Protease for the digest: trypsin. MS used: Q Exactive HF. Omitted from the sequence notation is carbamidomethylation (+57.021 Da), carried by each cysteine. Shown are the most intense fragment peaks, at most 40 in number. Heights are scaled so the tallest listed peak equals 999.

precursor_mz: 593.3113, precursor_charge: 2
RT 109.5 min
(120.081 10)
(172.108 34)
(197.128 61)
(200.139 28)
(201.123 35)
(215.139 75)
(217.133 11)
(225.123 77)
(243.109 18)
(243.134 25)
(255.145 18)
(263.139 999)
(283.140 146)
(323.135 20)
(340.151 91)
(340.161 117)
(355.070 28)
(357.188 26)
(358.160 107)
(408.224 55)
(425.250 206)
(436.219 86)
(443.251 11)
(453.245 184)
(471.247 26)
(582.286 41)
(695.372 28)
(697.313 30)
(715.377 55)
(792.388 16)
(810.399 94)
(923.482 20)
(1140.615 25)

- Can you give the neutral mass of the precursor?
  The value is 1184.608 Da, the product of (m/z − 1.00728) and 2.

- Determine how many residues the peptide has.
  Residues: 11.

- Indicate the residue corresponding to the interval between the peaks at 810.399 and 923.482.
  The residue mass of leucine or isoleucine (L/I) is 113.084, which matches the gap of 113.083.

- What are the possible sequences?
  EIDIPGQGLPF, 0.99

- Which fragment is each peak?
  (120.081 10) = F immonium
(172.108 34) = ?
(197.128 61) = ?
(200.139 28) = ?
(201.123 35) = ?
(215.139 75) = a2
(217.133 11) = ?
(225.123 77) = b2-H2O
(243.109 18) = int(GQG)
(243.134 25) = b2
(255.145 18) = ?
(263.139 999) = y2
(283.140 146) = int(PGQ)
(323.135 20) = ?
(340.151 91) = b3-H2O
(340.161 117) = int(PGQG)
(355.070 28) = ?
(357.188 26) = ?
(358.160 107) = b3
(408.224 55) = ?
(425.250 206) = ?
(436.219 86) = ?
(443.251 11) = a4
(453.245 184) = int(PGQGL)
(471.247 26) = b4
(582.286 41) = ?
(695.372 28) = ?
(697.313 30) = ?
(715.377 55) = y7
(792.388 16) = b8-H2O
(810.399 94) = b8
(923.482 20) = b9
(1140.615 25) = ?

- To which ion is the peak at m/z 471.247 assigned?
  m/z 471.247 is due to b4, that is, the first 4 residues (EIDI), charge 1+.